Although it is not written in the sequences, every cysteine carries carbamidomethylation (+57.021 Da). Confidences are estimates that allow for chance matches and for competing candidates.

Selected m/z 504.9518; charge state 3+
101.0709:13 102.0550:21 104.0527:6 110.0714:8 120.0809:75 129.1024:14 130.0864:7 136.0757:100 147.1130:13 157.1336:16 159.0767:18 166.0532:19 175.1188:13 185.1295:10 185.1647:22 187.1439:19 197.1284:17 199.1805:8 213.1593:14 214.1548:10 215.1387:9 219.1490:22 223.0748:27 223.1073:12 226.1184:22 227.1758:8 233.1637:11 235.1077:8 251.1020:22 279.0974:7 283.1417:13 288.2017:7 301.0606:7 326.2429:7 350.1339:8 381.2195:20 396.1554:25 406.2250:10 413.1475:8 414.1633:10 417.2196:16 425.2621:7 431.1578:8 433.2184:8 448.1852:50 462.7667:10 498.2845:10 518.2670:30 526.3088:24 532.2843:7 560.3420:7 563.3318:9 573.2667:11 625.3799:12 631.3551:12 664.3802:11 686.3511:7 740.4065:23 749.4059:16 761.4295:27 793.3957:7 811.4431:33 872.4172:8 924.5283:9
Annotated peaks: 101.0709 imm(Q) | 102.0550 imm(E) | 175.1188 y1 | 185.1647 a2 | 213.1593 b2 | 326.2429 b3 | 417.2196 y4 | 518.2670 y5 | 631.3551 y6
Candidate: VILLADEQLTGNAR - probable, 90%
Formula: C65H113N19O22 | Precursor mass error: +1.9 ppm | Explained intensity: 14% | Backbone bonds with an ion: 6 of 13
Probably mixed in: QLDYALADVTHLR [z=3] - 288.2017 y2 | 425.2621 y3 | 526.3088 y4 | 625.3799 y5 | 740.4065 y6 | 811.4431 y7 | 924.5283 y8

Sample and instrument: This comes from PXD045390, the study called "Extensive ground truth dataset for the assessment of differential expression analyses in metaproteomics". enzyme=trypsin. Fragment spectra were generated by HCD and measured on Orbitrap Exploris 480.